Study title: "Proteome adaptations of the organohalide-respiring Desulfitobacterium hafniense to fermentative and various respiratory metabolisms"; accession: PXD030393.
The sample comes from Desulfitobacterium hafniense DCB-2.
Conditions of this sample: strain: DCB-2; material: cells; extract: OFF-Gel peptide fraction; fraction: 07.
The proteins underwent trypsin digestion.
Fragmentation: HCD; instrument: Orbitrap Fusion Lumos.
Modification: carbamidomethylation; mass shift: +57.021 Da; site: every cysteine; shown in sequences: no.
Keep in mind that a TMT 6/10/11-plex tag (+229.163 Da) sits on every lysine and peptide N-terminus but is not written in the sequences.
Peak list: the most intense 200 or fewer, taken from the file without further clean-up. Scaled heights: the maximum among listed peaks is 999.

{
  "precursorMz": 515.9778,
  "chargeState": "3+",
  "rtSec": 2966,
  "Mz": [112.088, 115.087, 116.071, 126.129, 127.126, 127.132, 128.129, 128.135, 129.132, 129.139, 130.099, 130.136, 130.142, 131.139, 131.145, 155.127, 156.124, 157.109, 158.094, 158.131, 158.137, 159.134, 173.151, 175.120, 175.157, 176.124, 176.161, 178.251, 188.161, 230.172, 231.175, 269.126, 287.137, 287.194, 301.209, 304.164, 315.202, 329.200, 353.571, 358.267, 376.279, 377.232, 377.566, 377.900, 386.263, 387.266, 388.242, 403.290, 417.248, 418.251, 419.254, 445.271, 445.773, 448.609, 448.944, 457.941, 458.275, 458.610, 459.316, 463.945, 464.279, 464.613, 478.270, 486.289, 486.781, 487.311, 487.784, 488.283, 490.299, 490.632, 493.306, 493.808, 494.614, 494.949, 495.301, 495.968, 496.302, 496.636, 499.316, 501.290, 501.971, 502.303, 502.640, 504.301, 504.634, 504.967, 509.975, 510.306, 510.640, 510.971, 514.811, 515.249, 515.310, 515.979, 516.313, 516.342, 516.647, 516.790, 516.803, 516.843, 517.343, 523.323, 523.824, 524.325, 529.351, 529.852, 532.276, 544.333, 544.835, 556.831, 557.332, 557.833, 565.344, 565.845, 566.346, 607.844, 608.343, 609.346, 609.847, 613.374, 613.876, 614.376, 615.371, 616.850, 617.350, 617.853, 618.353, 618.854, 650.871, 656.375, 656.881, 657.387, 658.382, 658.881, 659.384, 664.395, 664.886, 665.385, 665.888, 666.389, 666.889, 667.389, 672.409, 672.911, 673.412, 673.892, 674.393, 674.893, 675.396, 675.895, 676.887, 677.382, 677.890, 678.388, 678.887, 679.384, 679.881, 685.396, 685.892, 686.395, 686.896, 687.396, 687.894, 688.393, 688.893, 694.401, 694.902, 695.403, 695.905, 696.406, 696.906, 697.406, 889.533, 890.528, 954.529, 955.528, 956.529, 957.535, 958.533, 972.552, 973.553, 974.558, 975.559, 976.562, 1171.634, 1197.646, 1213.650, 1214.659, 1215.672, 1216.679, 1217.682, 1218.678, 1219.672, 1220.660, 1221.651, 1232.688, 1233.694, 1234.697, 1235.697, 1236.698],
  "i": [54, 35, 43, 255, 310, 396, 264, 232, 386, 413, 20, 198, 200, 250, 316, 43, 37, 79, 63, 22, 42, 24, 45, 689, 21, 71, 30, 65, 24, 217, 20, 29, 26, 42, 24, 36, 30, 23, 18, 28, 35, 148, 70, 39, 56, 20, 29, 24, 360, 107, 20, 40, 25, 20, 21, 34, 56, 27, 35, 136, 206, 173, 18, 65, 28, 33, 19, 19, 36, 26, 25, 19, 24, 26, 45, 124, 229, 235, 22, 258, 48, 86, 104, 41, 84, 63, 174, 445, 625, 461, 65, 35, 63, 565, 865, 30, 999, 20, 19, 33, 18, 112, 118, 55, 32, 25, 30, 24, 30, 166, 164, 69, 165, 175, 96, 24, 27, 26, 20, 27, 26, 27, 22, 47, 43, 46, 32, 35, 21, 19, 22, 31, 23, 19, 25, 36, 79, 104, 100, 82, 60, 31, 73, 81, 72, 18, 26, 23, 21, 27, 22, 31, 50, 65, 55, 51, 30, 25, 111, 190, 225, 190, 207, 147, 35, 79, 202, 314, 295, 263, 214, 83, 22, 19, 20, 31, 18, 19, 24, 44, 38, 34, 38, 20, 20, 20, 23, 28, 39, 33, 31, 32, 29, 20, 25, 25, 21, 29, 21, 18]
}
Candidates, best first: {"GVDRKDIER": "99%"}
Mods: only the fixed ones
Formula: C60[13C]8H118N18[15N]2O20
Monoisotopic mass: 1544.9040 Da
Precursor error: +4.9 ppm
Explained intensity: 58%
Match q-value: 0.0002
Protein's organism: Desulfitobacterium hafniense
Ions assigned:
ion	m/z
Imm-R-NH3	112.088
reporter ion	126.129
reporter ion	127.126
reporter ion	127.132
reporter ion	128.129
reporter ion	128.135
reporter ion	129.132
reporter ion	129.139
reporter ion	130.136
reporter ion	130.142
reporter ion	131.139
reporter ion	131.145
y1-H2O	157.109
y1-NH3	158.094
y1	175.120
y1 iso1	176.124
intact tag	230.172
intact tag iso1	231.175
y2-NH3	287.137
b1	287.194
y2	304.164
b4^2	329.200
a2	358.267
b2	386.263
b2 iso1	387.266
y3	417.248
y3 iso1	418.251
y3 iso2	419.254
y5^2	445.271
y5^2 iso1	445.773
b5-NH3^2	499.316
b3	501.290
precursor-H2O^3	509.975
precursor-NH3^3	510.306
precursor-NH3^3 iso1	510.640
precursor-NH3^3 iso2	510.971
precursor^3	515.979
precursor^3 iso1	516.313
precursor^3 iso2	516.647
y6^2	523.323
y6^2 iso1	523.824
y6^2 iso2	524.325
y4	532.276
b6-NH3^2	556.831
b6-NH3^2 iso1	557.332
b6-NH3^2 iso2	557.833
b6^2	565.344
b6^2 iso1	565.845
b6^2 iso2	566.346
b7-NH3^2	613.374
b7-NH3^2 iso1	613.876
b7-NH3^2 iso2	614.376
b4	657.387
b8-NH3^2	677.890
b8-NH3^2 iso1	678.388
b8-NH3^2 iso2	678.887
b8-NH3^2 iso3	679.384
y5	889.533